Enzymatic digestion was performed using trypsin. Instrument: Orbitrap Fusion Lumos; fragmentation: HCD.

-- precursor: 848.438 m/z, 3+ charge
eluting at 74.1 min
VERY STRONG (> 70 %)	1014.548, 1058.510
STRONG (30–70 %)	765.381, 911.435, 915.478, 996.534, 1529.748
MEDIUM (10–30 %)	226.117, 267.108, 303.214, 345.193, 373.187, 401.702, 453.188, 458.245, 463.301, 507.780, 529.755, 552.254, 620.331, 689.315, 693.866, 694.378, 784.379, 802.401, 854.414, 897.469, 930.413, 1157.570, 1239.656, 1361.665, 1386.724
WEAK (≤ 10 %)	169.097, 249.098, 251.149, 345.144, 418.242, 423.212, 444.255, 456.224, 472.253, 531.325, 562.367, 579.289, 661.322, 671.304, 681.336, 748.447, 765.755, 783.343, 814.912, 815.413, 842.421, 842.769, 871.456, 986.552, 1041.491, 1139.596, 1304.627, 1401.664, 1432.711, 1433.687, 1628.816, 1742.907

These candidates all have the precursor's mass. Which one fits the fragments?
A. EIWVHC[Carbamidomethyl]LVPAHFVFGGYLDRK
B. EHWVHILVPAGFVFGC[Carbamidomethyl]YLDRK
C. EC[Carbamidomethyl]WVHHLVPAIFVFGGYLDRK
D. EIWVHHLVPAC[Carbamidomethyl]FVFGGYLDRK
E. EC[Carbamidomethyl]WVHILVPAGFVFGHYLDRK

B, namely EHWVHILVPAGFVFGC[Carbamidomethyl]YLDRK. A count of matched b and y ions gives 4 for A, 35 for B, 4 for C, 18 for D and 4 for E.

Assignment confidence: high, 99%
Fragment matches:
| m/z | ion |
|---|---|
| 169.097 | internal PA |
| 226.117 | internal PAG |
| 249.098 | b2-H2O |
| 251.149 | internal HI |
| 267.108 | b2 |
| 303.214 | y2 |
| 373.187 | internal PAGF |
| 401.702 | b6^2+ |
| 418.242 | y3 |
| 423.212 | internal HWV |
| 453.188 | b3 |
| 456.224 | y7^2+ |
| 458.245 | b7^2+ |
| 463.301 | internal VHIL |
| 472.253 | internal PAGFV |
| 507.780 | b8^2+ |
| 529.755 | y8^2+ |
| 531.325 | y4 |
| 552.254 | b4 |
| 579.289 | y9^2+ |
| 620.331 | b11^2+ |
| 661.322 | a5 |
| 671.304 | b5-H2O |
| 681.336 | y11^2+ |
| 689.315 | b5 |
| 693.866 | b12^2+ |
| 694.378 | y5 |
| 765.381 | y13^2+ |
| 784.379 | b6-H2O |
| 802.401 | b6 |
| 814.912 | y14^2+ |
| 815.413 | y14^2+ 13C |
| 842.421 | precursor-H2O^3+ |
| 842.769 | precursor-NH3^3+ |
| 854.414 | y6 |
| 871.456 | y15^2+ |
| 897.469 | b7-H2O |
| 911.435 | y7 |
| 915.478 | b7 |
| 986.552 | a8 |
| 996.534 | y17^2+ |
| 1014.548 | b8 |
| 1041.491 | y8-NH3 |
| 1058.510 | y8 |
| 1157.570 | y9 |
| 1239.656 | b11 |
| 1304.627 | y10 |
| 1361.665 | y11 |
| 1386.724 | b12 |
| 1432.711 | y12 |
| 1529.748 | y13 |
| 1628.816 | y14 |